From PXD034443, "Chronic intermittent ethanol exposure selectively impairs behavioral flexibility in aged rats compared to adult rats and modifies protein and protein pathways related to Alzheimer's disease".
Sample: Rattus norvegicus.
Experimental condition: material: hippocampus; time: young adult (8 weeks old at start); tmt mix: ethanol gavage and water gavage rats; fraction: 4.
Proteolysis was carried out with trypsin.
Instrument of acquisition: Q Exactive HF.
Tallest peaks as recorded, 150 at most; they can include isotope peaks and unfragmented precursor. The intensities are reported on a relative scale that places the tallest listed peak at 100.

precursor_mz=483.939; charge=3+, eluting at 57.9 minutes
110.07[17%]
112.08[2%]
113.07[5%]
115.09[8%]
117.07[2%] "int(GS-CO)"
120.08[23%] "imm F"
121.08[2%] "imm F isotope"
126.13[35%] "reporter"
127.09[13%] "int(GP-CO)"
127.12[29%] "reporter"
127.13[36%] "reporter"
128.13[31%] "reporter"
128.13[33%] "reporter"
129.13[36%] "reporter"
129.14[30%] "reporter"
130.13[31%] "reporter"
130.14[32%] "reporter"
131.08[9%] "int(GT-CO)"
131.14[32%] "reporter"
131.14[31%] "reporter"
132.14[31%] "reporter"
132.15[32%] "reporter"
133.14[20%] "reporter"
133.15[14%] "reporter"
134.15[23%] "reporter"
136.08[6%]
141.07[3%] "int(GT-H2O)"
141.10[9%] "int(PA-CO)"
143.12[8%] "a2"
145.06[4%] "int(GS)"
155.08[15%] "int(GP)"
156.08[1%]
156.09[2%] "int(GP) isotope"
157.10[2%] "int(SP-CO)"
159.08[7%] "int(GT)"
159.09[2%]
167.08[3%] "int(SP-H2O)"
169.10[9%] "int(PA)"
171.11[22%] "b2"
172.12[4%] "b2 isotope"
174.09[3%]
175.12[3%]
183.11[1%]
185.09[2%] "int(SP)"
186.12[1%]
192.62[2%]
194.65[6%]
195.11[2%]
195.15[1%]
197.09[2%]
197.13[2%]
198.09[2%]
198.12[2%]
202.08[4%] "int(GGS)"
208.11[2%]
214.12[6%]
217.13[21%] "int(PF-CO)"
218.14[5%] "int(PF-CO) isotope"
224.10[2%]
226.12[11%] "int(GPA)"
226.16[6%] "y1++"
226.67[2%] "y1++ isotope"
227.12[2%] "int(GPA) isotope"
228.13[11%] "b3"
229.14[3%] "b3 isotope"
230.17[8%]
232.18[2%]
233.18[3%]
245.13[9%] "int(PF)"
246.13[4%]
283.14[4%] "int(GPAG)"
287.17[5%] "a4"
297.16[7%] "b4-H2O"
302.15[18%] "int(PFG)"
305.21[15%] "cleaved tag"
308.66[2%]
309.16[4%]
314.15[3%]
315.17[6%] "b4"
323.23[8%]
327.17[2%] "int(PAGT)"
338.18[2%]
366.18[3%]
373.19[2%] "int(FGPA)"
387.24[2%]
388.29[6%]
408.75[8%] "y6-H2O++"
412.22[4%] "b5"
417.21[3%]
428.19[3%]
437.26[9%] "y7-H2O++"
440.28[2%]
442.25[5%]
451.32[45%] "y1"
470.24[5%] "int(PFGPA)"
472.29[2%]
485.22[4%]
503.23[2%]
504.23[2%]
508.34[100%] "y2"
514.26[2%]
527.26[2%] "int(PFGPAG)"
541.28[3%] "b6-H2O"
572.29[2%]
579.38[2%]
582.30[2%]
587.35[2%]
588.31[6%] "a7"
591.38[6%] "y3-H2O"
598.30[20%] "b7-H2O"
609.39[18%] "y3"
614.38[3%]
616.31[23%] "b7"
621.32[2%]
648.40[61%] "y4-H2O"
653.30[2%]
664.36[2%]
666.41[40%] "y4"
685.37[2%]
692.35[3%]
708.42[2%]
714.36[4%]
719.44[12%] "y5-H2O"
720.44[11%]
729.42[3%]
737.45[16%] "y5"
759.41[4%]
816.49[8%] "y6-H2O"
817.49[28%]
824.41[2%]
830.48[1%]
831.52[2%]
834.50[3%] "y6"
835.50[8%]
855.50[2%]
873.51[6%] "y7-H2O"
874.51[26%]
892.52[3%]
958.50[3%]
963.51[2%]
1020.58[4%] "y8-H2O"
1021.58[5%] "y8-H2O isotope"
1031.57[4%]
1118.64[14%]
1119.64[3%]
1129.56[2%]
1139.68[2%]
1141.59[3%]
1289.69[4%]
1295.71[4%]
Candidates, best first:
#1 LGGSPFGPAGTGK(+304.21): high
Modified residues: a TMTpro tag on K13; Calculated monoisotopic mass: 1448.7948 Da; Bonds covered: 10 of 12; Measured neutral mass: 1448.795 Da